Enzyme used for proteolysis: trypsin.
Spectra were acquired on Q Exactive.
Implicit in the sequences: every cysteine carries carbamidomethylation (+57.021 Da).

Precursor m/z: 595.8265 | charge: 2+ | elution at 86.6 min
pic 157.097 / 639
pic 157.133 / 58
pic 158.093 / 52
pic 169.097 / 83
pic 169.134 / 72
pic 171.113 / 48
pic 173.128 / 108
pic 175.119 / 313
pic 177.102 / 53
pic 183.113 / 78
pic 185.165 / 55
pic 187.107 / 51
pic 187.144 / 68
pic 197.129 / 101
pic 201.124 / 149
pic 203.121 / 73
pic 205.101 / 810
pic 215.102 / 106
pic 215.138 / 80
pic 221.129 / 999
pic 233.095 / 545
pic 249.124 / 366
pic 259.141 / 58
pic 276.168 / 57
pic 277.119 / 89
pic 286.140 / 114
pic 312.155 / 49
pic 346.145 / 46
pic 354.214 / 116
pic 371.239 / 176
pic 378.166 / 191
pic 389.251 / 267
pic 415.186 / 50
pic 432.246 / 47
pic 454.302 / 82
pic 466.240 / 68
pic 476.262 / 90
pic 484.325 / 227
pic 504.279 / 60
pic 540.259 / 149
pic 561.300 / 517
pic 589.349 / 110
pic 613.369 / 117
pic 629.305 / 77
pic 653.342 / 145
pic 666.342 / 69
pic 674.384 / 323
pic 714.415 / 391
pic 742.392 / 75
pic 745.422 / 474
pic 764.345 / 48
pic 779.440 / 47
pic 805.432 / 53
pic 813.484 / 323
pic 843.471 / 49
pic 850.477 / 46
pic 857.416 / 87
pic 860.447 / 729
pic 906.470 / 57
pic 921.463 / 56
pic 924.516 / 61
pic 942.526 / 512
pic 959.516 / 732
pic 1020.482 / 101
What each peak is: y1-NH3 = 158.093, y1 = 175.119, a2 = 221.129, b2 = 249.124, y3-NH3 = 354.214, y3 = 371.239, b3 = 378.166, y4 = 484.325, y5 = 613.369, y6 = 714.415, y7 = 813.484, y8-H2O = 924.516, y8 = 942.526
Sequence: TFEVTELPVR (prob. 0.99)
Elemental formula: C54H87N13O17; Calculated monoisotopic mass: 1189.6343 Da; Share of listed intensity explained: 32%; Backbone bonds with an ion: 7 of 9; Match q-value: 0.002; Residues whose order the peaks leave open: T1-F2, P8-V9